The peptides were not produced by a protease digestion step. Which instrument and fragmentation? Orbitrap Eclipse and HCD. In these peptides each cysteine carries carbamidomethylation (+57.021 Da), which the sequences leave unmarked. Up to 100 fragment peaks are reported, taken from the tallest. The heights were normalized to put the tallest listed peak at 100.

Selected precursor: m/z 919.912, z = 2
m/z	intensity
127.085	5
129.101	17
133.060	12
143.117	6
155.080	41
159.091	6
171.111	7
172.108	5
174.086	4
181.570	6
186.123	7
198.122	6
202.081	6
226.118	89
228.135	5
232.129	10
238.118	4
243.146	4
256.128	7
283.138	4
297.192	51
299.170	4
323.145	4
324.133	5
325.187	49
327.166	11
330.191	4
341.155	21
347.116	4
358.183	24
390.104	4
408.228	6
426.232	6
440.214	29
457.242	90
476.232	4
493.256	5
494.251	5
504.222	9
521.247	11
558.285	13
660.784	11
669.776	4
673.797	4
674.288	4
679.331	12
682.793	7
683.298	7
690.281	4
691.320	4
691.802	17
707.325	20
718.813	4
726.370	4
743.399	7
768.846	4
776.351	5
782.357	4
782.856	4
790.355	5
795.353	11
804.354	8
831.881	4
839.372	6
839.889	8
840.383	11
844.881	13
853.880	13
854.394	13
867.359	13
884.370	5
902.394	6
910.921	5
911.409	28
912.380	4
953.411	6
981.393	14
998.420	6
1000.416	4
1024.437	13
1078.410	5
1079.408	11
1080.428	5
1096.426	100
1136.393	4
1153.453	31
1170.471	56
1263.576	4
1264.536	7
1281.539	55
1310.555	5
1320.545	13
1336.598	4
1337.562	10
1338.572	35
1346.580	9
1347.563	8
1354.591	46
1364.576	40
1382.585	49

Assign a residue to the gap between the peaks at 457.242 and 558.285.
The spacing of 101.043 matches threonine (T), whose residue mass is 101.048.

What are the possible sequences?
{"NSRYWCNDGKTPGAVN": 0.99}

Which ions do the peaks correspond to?
127.085 internal PG-CO, 133.060 y1, 143.117 internal AV-CO, 155.080 internal PG, 159.091 Imm-W, 171.111 internal AV, 174.086 a2, 186.123 internal GK, 202.081 b2, 226.118 internal PGA, 228.135 internal GAV, 232.129 y2, 238.118 internal TPG-H2O, 256.128 internal TPG, 325.187 internal PGAV, 327.166 internal TPGA, 330.191 a3, 341.155 b3-NH3, 347.116 internal WC, 358.183 b3, 390.104 internal CND, 440.214 y5-NH3, 457.242 y5, 504.222 b4-NH3, 521.247 b4, 558.285 y6, 679.331 a5, 682.793 b11-H2O^2, 683.298 b11-NH3^2, 691.802 b11^2, 707.325 b5, 726.370 y8-NH3, 743.399 y8, 768.846 b13^2, 795.353 b14-H2O^2, 804.354 b14^2, 844.881 b15-H2O^2, 853.880 b15^2, 854.394 y15-NH3^2, 867.359 b6, 910.921 p-H2O^2, 911.409 p-NH3^2, 981.393 b7, 1078.410 b8-H2O, 1079.408 b8-NH3, 1096.426 b8, 1153.453 b9, 1264.536 b10-NH3, 1281.539 b10, 1354.591 a11, 1364.576 b11-H2O, 1382.585 b11

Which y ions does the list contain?
y1, y2, y5, y6 and y8.

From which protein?
Lysozyme C (LYZ, P61626), residues 78 to 93.

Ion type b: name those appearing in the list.
b2, b3, b4, b5, b6, b7, b8, b9, b10, b11, b13, b14 and b15.

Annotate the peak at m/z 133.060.
What appears at m/z 133.060 is y1, namely the last residue (N), charge 1+.